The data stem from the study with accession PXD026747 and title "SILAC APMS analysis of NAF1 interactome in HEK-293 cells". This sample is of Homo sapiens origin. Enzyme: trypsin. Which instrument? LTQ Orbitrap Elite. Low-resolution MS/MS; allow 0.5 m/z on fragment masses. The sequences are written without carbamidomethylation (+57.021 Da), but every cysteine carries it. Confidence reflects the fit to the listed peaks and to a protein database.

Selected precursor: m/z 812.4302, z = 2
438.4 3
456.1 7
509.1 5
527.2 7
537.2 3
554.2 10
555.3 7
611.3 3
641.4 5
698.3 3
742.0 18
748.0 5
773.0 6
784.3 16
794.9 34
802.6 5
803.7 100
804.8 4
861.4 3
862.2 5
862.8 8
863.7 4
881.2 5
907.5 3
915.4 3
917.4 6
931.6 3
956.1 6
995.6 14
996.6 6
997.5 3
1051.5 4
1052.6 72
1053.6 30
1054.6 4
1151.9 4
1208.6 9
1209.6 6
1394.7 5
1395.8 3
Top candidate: QTGEGVGPQEYTLLK[Label:2H(4)]
Chance of being right: 99%
Mods: a SILAC label on K15 | Chemical formula: C71H110[2H]4N18O25 | Explained intensity: 60% | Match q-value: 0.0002 | Taxon: Homo sapiens
Interpreted peaks:
y5 641.4
y8 +PQE 995.6
y9 +G 1052.6
y11 +GV 1208.6
y13 +GE 1394.7
b5-NH3 456.1
b6-H2O 554.2
b7-H2O 611.3
p-H2O²⁺ 803.7
y8 iso1 996.6
y9 iso1 1053.6
y11 iso1 1209.6
y13 iso1 1395.8